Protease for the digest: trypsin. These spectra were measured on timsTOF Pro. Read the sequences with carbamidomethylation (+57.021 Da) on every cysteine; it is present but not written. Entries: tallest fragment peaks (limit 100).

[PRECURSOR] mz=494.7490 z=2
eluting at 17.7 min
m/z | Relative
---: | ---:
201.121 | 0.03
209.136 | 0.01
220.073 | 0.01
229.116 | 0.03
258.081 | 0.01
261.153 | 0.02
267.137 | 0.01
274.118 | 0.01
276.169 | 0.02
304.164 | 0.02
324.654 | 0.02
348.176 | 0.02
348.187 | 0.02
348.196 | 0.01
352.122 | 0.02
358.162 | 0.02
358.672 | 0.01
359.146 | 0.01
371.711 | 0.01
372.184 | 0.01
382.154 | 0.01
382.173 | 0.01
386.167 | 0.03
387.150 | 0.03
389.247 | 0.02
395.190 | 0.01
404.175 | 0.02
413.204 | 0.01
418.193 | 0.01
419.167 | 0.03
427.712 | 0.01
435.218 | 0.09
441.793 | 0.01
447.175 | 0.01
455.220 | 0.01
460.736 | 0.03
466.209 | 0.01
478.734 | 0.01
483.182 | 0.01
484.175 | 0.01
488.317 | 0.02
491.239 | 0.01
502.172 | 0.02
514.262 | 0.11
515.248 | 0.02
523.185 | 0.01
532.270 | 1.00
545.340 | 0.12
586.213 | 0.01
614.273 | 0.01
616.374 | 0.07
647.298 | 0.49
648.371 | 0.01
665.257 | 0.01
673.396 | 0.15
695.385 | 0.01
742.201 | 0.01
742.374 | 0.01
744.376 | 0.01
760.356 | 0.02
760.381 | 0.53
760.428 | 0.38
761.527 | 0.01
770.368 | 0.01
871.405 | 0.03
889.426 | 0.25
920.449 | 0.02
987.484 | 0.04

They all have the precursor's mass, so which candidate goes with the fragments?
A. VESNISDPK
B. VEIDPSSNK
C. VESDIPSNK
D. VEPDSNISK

The peptide is VEIDPSSNK (B). b and y ions that find a matching peak: 3 for A, 8 for B, 5 for C and 3 for D.

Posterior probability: 0.99
Interpreted peaks: [(261.153, "y2"), (348.187, "y3"), (435.218, "y4"), (532.270, "y5"), (647.298, "y6"), (760.381, "y7"), (889.426, "y8"), (229.116, "b2"), (418.193, "y4-NH3"), (514.262, "y5-H2O"), (515.248, "y5-NH3"), (742.374, "y7-H2O"), (372.184, "y7-NH3²⁺"), (871.405, "y8-H2O"), (201.121, "a2"), (358.162, "int EID"), (386.167, "int PSSN"), (387.150, "int DPSS"), (413.204, "int IDPS")]